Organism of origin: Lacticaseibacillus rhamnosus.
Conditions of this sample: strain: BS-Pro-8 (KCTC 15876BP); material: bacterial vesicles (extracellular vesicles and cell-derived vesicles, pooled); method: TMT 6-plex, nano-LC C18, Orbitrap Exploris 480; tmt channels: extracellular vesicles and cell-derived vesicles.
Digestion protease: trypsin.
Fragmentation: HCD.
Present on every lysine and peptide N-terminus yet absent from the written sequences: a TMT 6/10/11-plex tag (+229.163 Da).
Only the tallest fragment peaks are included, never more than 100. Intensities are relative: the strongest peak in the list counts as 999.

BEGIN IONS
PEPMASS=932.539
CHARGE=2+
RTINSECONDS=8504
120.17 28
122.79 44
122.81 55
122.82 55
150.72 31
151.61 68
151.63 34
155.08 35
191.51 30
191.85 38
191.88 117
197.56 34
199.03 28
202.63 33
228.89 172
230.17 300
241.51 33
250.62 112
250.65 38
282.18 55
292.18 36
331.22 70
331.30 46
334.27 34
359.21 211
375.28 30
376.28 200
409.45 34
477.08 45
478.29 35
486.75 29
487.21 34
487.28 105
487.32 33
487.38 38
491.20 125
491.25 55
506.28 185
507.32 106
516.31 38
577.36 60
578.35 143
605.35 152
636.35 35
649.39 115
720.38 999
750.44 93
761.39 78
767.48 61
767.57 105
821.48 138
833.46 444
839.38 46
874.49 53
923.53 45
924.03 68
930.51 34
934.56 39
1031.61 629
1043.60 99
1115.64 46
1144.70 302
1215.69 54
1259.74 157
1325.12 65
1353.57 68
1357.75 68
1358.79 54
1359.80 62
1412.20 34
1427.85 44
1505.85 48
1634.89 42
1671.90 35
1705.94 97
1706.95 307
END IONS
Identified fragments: 230.17 = tag ion | 282.18 = int(PIA) | 331.22 = a(1) | 359.21 = b(1) | 376.28 = y(1) | 478.29 = a(2) | 506.28 = b(2) | 507.32 = y(2) | 516.31 = y(8)++ | 577.36 = a(3) | 578.35 = y(3) | 605.35 = b(3) | 649.39 = y(4) | 720.38 = b(4) | 750.44 = y(5) | 821.48 = y(6) | 833.46 = b(5) | 923.53 = prec-H2O++ | 924.03 = prec-NH3++ | 930.51 = b(6) | 934.56 = y(7) | 1031.61 = y(8) | 1043.60 = b(7) | 1144.70 = y(9) | 1215.69 = b(9) | 1357.75 = b(11) | 1358.79 = y(11) | 1359.80 = y(11) isotope | 1505.85 = y(12)
Sequence: EFVDLPIATAAMK [0.99]
Elemental formula: C80[13C]8H144N16[15N]2O23S | Intensity explained: 63% | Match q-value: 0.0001 | Observed mass: 1863.063 Da | Order not shown by the fragments: none